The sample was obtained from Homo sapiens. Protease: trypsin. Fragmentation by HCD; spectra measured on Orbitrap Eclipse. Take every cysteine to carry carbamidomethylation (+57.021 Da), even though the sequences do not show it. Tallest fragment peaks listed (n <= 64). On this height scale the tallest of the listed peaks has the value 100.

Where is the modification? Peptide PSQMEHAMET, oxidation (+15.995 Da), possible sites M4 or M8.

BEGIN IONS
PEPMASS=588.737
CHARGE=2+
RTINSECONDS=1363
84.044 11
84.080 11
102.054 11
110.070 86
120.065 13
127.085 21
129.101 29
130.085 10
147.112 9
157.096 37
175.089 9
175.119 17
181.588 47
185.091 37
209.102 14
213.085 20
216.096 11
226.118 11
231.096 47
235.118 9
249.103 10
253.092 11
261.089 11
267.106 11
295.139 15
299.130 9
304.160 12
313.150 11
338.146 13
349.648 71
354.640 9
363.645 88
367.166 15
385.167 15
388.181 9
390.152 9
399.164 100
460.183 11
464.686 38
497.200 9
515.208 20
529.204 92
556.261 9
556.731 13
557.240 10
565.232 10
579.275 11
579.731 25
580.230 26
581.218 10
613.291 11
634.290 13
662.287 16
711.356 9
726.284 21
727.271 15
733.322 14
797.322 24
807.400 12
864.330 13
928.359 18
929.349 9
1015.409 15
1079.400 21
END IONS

What is seen for b(6)++ at 363.645, b(7)++ at 399.164 and b(7) at 797.322 fits M4 and does not fit M8. M4 carries the modification: PSQM(ox)EHAMET.

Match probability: 0.99
Fragment assignments: y(1) (120.065) | y(7) (864.330) | y(9) (1079.400) | b(2) (185.091) | b(3) (313.150) | b(4) (460.183) | b(6) (726.284) | b(6)++ (363.645) | b(7) (797.322) | b(7)++ (399.164) | b(8) (928.359) | b(8)++ (464.686) | b(9)++ (529.204) | y(1)-H2O (102.054) | y(2)-H2O (231.096) | y(9)-CH4SO (1015.409) | b(3)-H2O (295.139) | b(6)-CH4SO (662.287) | b(6)-H2O++ (354.640) | b(7)-CH4SO (733.322) | a(2) (157.096) | precursor-H2O++ (579.731) | int. HA (209.102) | int. SQ (216.096) | int. ME (261.089) | int. EH (267.106) | int. EHA (338.146) | imm. E-H2O (84.044) | imm. H (110.070) | precursor-H2O++ 13C (580.230)